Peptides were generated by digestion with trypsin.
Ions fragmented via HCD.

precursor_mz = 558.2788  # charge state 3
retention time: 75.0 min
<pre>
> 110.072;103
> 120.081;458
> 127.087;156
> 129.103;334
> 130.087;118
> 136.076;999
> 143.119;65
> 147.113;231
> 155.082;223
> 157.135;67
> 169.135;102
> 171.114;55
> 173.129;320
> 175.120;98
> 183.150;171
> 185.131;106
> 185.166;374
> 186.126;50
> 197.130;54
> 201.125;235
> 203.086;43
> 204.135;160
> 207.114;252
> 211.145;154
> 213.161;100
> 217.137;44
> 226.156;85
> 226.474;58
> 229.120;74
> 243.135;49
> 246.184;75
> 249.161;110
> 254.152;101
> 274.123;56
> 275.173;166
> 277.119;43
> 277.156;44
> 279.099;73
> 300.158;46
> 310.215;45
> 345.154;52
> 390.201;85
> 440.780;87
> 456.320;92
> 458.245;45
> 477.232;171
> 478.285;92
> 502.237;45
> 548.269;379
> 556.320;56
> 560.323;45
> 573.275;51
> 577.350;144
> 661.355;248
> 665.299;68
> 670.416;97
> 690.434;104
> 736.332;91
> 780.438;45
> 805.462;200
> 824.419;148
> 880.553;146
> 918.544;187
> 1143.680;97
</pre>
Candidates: {"YDIAMAALYLASDAGK": "99%"}
Formula: C75H117N17O24S
Precursor mass error: -1.9 ppm
Cleavages seen: 11 of 15
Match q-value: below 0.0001
Neutral mass: 1671.815 Da
Residues the ladder does not order: Y1-D2, I3-A6
Annotation: 147.113 (y1), 204.135 (y2), 275.173 (y3), 390.201 (y4), 477.232 (y5), 548.269 (y6), 661.355 (y7), 824.419 (y8), 279.099 (b2), 665.299 (b6), 736.332 (b7), 129.103 (y1-H2O), 130.087 (y1-NH3), 186.126 (y2-H2O), 274.123 (int(AMA)), 300.158 (int(DIA)), 136.076 (immonium Y)